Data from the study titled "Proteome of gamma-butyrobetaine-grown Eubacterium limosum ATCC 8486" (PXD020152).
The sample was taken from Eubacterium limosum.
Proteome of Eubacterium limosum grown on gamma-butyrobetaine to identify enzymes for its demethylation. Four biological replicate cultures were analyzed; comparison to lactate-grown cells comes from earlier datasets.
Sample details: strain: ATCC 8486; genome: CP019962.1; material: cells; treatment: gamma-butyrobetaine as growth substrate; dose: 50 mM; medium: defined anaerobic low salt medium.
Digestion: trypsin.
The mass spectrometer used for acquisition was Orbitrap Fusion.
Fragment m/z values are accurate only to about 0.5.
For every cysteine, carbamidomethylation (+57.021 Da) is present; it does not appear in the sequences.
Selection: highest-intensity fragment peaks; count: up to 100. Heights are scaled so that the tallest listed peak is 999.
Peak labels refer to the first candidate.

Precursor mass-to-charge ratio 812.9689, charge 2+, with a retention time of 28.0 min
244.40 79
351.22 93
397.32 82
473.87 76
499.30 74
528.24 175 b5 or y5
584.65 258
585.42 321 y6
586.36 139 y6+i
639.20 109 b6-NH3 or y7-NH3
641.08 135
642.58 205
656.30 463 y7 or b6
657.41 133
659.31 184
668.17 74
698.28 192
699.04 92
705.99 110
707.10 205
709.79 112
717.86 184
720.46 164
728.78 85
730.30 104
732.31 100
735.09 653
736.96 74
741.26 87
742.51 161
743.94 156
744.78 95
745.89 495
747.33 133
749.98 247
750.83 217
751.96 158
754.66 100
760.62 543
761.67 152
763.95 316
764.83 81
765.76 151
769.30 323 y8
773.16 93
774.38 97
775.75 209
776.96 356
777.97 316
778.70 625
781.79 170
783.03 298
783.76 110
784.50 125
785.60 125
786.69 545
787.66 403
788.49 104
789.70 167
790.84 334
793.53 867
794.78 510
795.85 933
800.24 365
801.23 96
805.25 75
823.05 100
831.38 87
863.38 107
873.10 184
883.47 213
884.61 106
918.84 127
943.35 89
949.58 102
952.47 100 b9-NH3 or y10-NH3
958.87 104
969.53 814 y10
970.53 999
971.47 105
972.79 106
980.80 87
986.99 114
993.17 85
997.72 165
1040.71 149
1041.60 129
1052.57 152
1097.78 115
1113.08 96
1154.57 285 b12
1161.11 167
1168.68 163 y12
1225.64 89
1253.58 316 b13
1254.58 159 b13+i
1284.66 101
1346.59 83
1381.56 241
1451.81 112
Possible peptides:
- VLEDAKSLIAGGVQPK | secure, 99%
Modifications: none
Elemental formula: C72H125N19O23
Monoisotopic mass: 1623.9196 Da
Bonds covered: 6 of 15
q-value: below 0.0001
Order not fixed by the main ion series: V1-D4, A5-K6, S7-L8, I9-A10, Q14-K16